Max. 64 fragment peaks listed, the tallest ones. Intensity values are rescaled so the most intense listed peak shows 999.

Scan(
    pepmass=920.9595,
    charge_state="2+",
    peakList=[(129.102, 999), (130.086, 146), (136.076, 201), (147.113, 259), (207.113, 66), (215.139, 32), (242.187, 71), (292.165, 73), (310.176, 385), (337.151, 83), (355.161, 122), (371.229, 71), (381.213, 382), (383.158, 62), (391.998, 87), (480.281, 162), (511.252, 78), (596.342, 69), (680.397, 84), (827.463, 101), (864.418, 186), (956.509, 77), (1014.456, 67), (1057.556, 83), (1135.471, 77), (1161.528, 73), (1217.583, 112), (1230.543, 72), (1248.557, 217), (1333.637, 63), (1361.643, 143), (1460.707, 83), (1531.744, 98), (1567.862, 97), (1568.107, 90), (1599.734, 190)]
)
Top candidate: IKEN[Ammonia-loss]GVC[Carbamidomethyl]TEFSLVAYK
Probability: 70%
Alternative assignments: -
Peak assignments:
147.11	y1
310.18	y2
381.21	y3
480.28	y4
680.40	y6
827.46	y7
956.51	y8
1057.56	y9
1217.58	y10
1599.73	y14
864.42	y15++
242.19	b2
371.23	b3
1014.46	b9
1161.53	b10
1248.56	b11
1361.64	b12
1460.71	b13
1531.74	b14
129.10	y1-H2O
130.09	y1-NH3
292.17	y2-H2O
1230.54	b11-H2O
1333.64	a12
337.15	internal KEN[Ammonia-loss]-H2O
355.16	internal KEN[Ammonia-loss]
383.16	internal EN[Ammonia-loss]GV
136.08	immonium Y

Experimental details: This sample is of Rattus norvegicus origin. The sample: method: nanoLC-MS/MS, data-dependent acquisition, label-free. Protease for the digest: trypsin.